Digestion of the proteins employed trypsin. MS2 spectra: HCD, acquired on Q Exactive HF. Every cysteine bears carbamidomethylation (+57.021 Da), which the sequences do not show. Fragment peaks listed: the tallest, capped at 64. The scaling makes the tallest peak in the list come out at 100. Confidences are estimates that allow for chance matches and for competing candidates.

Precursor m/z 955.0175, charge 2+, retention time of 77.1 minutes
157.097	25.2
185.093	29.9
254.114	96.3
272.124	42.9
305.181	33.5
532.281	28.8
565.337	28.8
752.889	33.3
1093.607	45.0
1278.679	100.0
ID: SPSLFVNAATWGLLFTGK (0.90)
Matched intensity: 93%
Precursor neutral mass: 1908.020 Da
Residues whose order the peaks leave open: S1-P2, L4-F5, N7-A8, A9-L13, L14-F15, T16-K18
Fragment ions:
* 305.181 = y3
* 565.337 = y5
* 1093.607 = y10
* 1278.679 = y12
* 185.093 = b2
* 272.124 = b3
* 532.281 = b5
* 254.114 = b3-H2O
* 157.097 = a2